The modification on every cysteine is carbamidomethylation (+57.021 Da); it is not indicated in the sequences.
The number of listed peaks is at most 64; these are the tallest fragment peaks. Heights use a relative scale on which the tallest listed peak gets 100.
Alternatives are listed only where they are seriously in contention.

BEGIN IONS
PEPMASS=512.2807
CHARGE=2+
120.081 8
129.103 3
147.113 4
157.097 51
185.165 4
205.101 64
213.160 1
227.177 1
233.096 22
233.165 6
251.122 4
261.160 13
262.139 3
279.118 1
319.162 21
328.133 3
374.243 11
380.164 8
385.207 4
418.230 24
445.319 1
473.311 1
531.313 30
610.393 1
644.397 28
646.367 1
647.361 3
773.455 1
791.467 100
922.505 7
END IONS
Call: TMFLLVGDK [confident]
Modified residues: none
Calculated monoisotopic mass: 1022.5471 Da
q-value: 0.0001
Source protein: RNA cytidine acetyltransferase (LOC113500035, A0A7E5W744)
Position in protein: 24-32
Protein's organism: Trichoplusia ni
Precursor neutral mass: 1022.547 Da
Residues whose order the peaks leave open: none
Assigned peaks: y1 +K at 147.113, y2 +D at 262.139, y3 +G at 319.162, y4 +V at 418.230, y5 +L at 531.313, y6 +L at 644.397, y7 +F at 791.467, y8 +M at 922.505, b2 +TM at 233.096, b3 +F at 380.164, y1-H2O at 129.103, y7-H2O at 773.455, a2 at 205.101, internal-VG at 157.097, internal-LV-CO at 185.165, internal-LV at 213.160, internal-LL at 227.177, internal-FL-CO at 233.165, internal-MF-CO at 251.122, internal-FL at 261.160, internal-MF at 279.118, internal-FLL at 374.243, internal-LVGD at 385.207, internal-FLLV at 473.311, immonium F at 120.081

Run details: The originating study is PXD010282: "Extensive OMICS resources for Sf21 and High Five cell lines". Organisms in this study: Spodoptera frugiperda and Trichoplusia ni. Sample conditions: strain: High Five; material: cells; extract: tryptic peptides, high pH reversed-phase prefractionated; method: MaxQuant Andromeda peak list, HCD FTMS. Digestion of the proteins employed trypsin. Fragment m/z values are singly charged equivalents where a charge could be assigned, and as recorded otherwise.